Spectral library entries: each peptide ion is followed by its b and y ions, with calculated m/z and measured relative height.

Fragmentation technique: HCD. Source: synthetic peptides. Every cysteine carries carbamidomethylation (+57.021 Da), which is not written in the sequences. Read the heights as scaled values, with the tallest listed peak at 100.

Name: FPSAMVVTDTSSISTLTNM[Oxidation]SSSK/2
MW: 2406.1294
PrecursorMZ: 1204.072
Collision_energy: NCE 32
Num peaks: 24
147.113 9 y1
234.145 14 y2
245.128 16 b2
321.177 24 y3
332.160 18 b3
403.198 42 b4
408.209 29 y4
534.238 48 b5
555.244 23 y5
633.307 100 b6
669.287 20 y6
732.375 47 b7
770.335 51 y7
948.450 20 b9
984.467 20 y9
1071.499 63 y10
1130.538 19 y22^2
1184.583 19 y11
1271.615 22 y12
1358.647 19 y13
1459.694 32 y14
1574.721 35 y15
1675.769 79 y16
1774.838 44 y17

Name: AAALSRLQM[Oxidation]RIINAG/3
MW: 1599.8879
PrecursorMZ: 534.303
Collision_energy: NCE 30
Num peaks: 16
143.081 28 b2
147.076 6 y2
214.119 10 b3
261.119 1 y3
327.203 1 b4
557.811 2 b10^2
594.338 2 y10^2
614.353 2 b11^2
637.854 24 y11^2
643.389 2 y6
670.895 5 b12^2
694.396 34 y12^2
727.917 23 b13^2
729.914 100 y13^2
763.435 3 b14^2
765.433 20 y14^2

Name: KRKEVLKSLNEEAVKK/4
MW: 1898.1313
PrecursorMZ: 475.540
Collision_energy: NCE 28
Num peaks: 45
147.113 49 y1
187.642 2 y3^2
207.153 1 b3^2
223.160 15 y4^2
271.674 6 b4^2
275.208 26 y2
285.203 3 b2
287.682 14 y5^2
321.208 14 b5^2
352.203 10 y6^2
361.573 5 b9^3
374.276 26 y3
377.750 20 b6^2
382.556 3 y10^3
399.587 5 b10^3
409.224 9 y7^2
413.298 5 b3
420.250 2 y11^3
441.798 17 b7^2
442.602 34 b11^3
445.313 100 y4
453.273 8 y12^3
465.766 2 y8^2
485.314 9 b8^2
485.616 48 b12^3
509.282 26 y9^2
509.295 26 b13^3
538.986 4 y14^3
541.856 25 b9^2
573.330 19 y10^2
574.356 47 y5
585.016 9 b15^3
591.019 55 y15^3
598.877 29 b10^2
629.872 10 y11^2
641.409 5 b5
663.399 51 b11^2
679.406 6 y12^2
703.398 22 y6
727.920 22 b12^2
754.493 8 b6
763.438 35 b13^2
812.973 32 b14^2
817.441 8 y7
1017.557 3 y9

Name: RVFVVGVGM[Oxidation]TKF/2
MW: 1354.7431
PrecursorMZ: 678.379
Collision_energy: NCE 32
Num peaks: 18
166.086 24 y1
294.181 60 y2
379.240 11 b7^2
395.229 25 y3
403.245 8 b3
407.750 15 b8^2
502.314 41 b4
542.264 6 y4
595.839 7 b11^2
599.286 16 y5
601.382 65 b5
658.404 60 b6
755.376 16 y7
757.472 95 b7
814.493 100 b8
854.444 8 y8
961.529 54 b9
1062.576 53 b10

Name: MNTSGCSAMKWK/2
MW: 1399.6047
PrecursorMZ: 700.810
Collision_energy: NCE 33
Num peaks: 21
147.113 49 y1
246.091 100 b2
333.192 72 y2
347.138 34 b3
455.717 4 y7^2
461.287 37 y3
484.228 7 y8^2
527.744 18 y9^2
578.268 44 y10^2
592.328 24 y4
635.289 36 y11^2
663.365 17 y5
750.397 30 y6
809.292 6 b8
910.427 24 y7
967.449 73 y8
1054.481 86 y9
1068.427 3 b10
1155.529 68 y10
1254.506 11 b11
1269.571 14 y11

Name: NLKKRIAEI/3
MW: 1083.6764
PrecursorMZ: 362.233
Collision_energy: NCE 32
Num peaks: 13
132.102 100 y1
228.134 22 b2
320.716 21 b5^2
377.258 9 b6^2
412.777 30 b7^2
429.282 33 y7^2
477.298 69 b8^2
485.824 21 y8^2
601.367 14 y5
640.425 5 b5
729.462 30 y6
824.547 5 b7
857.557 9 y7

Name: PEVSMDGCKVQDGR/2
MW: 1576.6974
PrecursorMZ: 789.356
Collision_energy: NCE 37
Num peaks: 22
175.119 13 y1
227.103 100 b2
232.140 68 y2
326.171 19 b3
347.167 6 y3
413.203 11 b4
460.224 5 y8^2
475.226 14 y4
517.738 4 y9^2
574.294 14 y5
626.774 8 y11^2
659.271 4 b6
676.308 9 y12^2
702.389 13 y6
862.420 8 y7
919.441 57 y8
1004.418 3 b9
1034.468 32 y9
1165.509 16 y10
1252.541 48 y11
1351.609 20 y12
1480.652 5 y13

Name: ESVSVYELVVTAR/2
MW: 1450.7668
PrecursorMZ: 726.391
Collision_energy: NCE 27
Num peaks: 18
175.119 3 y1
217.082 6 b2
246.156 3 y2
316.150 6 b3
347.204 11 y3
403.182 6 b4
446.272 18 y4
502.251 3 b5
545.341 18 y5
658.425 18 y6
787.467 29 y7
794.357 1 b7
907.441 1 b8
950.531 100 y8
1006.509 1 b9
1049.599 18 y9
1136.631 40 y10
1235.699 3 y11

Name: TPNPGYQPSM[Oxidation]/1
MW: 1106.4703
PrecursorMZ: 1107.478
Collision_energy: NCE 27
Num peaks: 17
166.053 2 y1
199.108 3 b2
253.085 6 y2
313.151 3 b3
350.138 29 y3
410.203 1 b4
467.225 5 b5
478.197 16 y4
630.288 23 b6
641.260 2 y5
698.281 1 y6
758.347 100 b7
795.334 87 y7
855.400 2 b8
909.377 14 y8
942.432 7 b9
1006.430 4 y9

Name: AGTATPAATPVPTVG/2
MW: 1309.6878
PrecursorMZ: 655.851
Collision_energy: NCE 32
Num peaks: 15
175.108 27 y2
230.114 9 b3
276.155 7 y3
301.151 5 b4
373.208 100 y4
402.198 20 b5
569.329 8 y6
570.288 8 b7
641.325 11 b8
670.377 9 y7
742.373 20 b9
839.426 5 b10
909.504 9 y10
938.494 23 b11
1136.595 5 b13